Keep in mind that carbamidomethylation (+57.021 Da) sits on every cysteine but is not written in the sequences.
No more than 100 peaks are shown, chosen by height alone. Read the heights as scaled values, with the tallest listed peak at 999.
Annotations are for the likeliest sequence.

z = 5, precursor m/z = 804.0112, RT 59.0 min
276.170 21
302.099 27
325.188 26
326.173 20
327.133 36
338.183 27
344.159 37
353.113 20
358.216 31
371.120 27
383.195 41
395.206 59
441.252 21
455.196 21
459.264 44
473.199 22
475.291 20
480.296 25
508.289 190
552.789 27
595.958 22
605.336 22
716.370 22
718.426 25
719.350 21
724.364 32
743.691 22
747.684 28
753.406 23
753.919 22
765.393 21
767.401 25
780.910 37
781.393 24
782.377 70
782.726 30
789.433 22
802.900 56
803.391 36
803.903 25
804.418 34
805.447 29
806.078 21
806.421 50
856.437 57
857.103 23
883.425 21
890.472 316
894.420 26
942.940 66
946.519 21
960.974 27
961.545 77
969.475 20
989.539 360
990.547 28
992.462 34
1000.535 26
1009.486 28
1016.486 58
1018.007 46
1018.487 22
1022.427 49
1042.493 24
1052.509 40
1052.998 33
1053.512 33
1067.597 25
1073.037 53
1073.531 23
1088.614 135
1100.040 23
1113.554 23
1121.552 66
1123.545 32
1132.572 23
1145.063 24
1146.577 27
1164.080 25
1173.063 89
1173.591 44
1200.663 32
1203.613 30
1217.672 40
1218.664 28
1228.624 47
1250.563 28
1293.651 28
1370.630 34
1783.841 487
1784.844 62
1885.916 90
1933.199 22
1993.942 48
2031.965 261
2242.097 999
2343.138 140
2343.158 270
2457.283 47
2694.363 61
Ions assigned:
- 475.291: y4+
- 719.350: y6+ +DE
- 1042.493: y9+ +GEH
- 1370.630: y12+ +AEQ
- 1783.841: y16+
- 942.940: y17++ +T
- 2031.965: y18+ +F
- 1016.486: y18++
- 1073.037: y19++ +I
- 2242.097: y20+ +P
- 1121.552: y20++
- 2343.138: y21+ +T
- 1228.624: y22++ +I
- 338.183: b3+ +TVH
- 395.206: b4+ +G
- 508.289: b5+ +I
- 605.336: b6+ +P
- 718.426: b7+ +I
- 890.472: b9+ +GD
- 989.539: b10+ +V
- 1088.614: b11+ +V
- 1217.672: b12+ +E
- 780.910: b15++ +SQQ
- 883.425: y16-H2O++
- 2694.363: y24-H2O+
- 480.296: a5+
- 961.545: a10+
- 344.159: int. SQQ
- 358.216: int. PIF
- 383.195: int. PIGD
- 459.264: int. TPIF
- 473.199: int. ESQQ
- 990.547: b10+ isotope
- 1073.531: y19++ isotope
- 1784.844: y16+ isotope
Candidate: TVHGIPIGDVVESQQITPIFTPSTKAEQGEHDENITK
Confidence: 99%
Lower-ranked matches: none
Error: +0.5 ppm; Cleavages seen: 20 of 36; Neutral mass: 4015.020 Da; Residues whose order the peaks leave open: T1-H3, G8-D9, S13-Q15, P22-K25, A26-Q28, G29-H31, D32-E33, N34-K37

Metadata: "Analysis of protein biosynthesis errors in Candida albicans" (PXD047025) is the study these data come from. The sample was obtained from Candida albicans. Sample details: strain: T0; genotype: wild type; material: cells; medium: YPD; time: exponential phase (OD 1.0-1.5). For digestion, trypsin was used. Note that the instrument was Q Exactive.